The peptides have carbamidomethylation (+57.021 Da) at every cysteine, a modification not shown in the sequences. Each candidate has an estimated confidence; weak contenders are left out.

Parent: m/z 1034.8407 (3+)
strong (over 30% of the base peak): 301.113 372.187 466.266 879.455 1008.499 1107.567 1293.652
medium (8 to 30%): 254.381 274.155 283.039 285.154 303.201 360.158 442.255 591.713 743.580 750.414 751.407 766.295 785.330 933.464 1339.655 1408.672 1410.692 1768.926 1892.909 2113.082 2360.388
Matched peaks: 303.201 (y3 +GVK), 466.266 (y4 +Y), 750.414 (y7 +ANV), 879.455 (y8 +E), 1008.499 (y9 +E), 1107.567 (y10 +V), 1293.652 (y11 +W), 1408.672 (y12 +D), 301.113 (b3 +GEN), 785.330 (b8-NH3), 285.154 (internal NVA), 360.158 (internal MLD)
Top candidate: GENVATTEVADHLLMLDWVEEANVYGVK
Est. probability: 90%
Modified residues: none
Molecular formula: C137H212N34O46S
Theoretical neutral mass: 3101.5016 Da
Precursor error: -0.4 ppm
Backbone bonds with an ion: 9 of 27
Neutral mass: 3101.500 Da
Residues the ladder does not order: G1-N3, V4-L16, A22-V24, G26-K28

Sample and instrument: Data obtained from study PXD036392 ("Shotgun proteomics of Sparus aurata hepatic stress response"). Sample organism: Sparus aurata. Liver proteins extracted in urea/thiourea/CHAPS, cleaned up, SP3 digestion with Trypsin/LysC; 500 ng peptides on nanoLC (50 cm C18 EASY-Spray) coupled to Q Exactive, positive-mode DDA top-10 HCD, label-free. Sample conditions: material: liver; trial: hypoxia; time: 48 h. Proteins were subjected to digestion with trypsin. MS instrument: Q Exactive.